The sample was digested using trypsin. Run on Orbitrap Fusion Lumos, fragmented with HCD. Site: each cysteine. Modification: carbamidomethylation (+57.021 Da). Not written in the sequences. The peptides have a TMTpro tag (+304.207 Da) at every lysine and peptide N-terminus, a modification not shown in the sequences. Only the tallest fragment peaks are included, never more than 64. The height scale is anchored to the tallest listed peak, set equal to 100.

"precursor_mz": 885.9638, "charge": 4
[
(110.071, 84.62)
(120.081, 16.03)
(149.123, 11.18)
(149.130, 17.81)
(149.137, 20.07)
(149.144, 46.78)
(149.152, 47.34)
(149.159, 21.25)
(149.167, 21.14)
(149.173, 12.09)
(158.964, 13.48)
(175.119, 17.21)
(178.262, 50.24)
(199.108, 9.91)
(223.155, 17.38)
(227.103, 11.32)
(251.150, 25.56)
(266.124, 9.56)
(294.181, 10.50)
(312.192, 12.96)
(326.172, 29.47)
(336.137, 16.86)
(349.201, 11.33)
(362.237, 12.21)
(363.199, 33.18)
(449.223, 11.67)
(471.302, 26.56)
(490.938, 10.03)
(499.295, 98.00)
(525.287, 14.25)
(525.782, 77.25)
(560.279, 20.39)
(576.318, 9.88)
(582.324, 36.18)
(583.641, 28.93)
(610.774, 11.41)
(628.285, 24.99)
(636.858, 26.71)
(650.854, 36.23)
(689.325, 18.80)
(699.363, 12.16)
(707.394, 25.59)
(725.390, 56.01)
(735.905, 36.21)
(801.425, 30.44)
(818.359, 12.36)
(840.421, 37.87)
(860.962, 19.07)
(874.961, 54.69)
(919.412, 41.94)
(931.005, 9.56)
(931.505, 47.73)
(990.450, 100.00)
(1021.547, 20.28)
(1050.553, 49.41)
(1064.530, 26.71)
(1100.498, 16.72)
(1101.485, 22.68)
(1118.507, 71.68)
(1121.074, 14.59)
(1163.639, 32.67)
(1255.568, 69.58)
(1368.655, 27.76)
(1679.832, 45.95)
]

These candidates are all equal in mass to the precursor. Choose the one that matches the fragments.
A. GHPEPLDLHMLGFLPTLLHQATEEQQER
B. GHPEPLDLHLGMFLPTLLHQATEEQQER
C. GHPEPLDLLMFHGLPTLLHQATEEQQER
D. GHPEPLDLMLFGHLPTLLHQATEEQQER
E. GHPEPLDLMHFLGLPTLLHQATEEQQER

B, namely GHPEPLDLHLGMFLPTLLHQATEEQQER.

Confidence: 99%
Identified fragments: {"y8": 990.450, "b2": 499.295, "immonium H": 110.071, "b7(2+)": 525.782, "y9": 1118.507, "y10": 1255.568, "b4": 725.390, "b13(2+)": 874.961, "b7": 1050.553, "b14(2+)": 931.505, "y14": 1679.832, "y7": 919.412, "y14(2+)": 840.421, "b9(2+)": 650.854, "b11(2+)": 735.905, "b8(2+)": 582.324, "b4(2+)": 363.199, "b8": 1163.639, "b12(2+)": 801.425, "int. PLD": 326.172, "b13(3+)": 583.641, "y11": 1368.655, "y18(2+)": 1064.530, "a2": 471.302, "b10(2+)": 707.394, "int. LH": 251.150, "y10(2+)": 628.285, "y9-NH3": 1101.485, "y4": 560.279, "b16-H2O(2+)": 1021.547, "y5": 689.325, "int. LH-CO": 223.155, "y1": 175.119, "int. GMF": 336.137, "y9-H2O": 1100.498, "immonium F": 120.081, "y19(2+)": 1121.074, "int. LPT": 312.192, "y6": 818.359, "b1": 362.237, "int. LGMF": 449.223, "int. PE": 227.103, "int. LPT-H2O": 294.181, "b11(3+)": 490.938, "int. PT": 199.108, "int. PLDLH": 576.318, "int. HQ": 266.124}